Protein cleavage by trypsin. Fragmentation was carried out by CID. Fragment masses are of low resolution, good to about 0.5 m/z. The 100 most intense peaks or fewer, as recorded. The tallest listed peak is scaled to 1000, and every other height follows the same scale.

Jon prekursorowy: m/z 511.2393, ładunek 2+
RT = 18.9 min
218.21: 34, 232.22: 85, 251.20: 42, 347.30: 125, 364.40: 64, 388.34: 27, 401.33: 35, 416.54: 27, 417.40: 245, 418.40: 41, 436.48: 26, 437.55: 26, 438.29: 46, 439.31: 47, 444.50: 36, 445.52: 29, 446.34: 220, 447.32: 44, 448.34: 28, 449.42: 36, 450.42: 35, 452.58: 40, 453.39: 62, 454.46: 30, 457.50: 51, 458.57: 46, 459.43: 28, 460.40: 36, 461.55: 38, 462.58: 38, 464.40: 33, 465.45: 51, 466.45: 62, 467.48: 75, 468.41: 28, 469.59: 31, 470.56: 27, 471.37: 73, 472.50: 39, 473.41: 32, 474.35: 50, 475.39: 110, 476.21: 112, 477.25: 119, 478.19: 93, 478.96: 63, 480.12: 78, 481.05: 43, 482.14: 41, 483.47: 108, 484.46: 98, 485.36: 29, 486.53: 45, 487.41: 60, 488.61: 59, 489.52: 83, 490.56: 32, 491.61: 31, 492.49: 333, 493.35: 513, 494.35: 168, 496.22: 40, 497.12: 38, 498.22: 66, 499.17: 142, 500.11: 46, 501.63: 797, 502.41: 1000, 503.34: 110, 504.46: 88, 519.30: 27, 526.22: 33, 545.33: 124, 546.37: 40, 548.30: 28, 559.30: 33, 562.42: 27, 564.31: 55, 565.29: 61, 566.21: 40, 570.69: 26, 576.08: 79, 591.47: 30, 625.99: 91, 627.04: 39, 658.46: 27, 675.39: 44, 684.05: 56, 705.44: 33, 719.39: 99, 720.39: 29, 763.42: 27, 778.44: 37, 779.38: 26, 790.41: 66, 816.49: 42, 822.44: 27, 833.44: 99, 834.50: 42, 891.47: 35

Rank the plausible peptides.
STNC[+71.0371]VVDGR, probability 90%

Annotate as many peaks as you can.
232.22,y(2)
347.30,y(3)
417.40,y(7)++
446.34,y(4)
447.32,y(4) M+1
477.25,b(4)
502.41,prec-H2O++
545.33,y(5)
546.37,y(5) M+1
559.30,b(5)-NH3
675.39,b(6)
719.39,y(6)
720.39,y(6) M+1
790.41,b(7)
833.44,y(7)
834.50,y(7) M+1

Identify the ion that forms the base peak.
That peak, m/z 502.41, is prec-H2O++: the whole peptide after loss of water.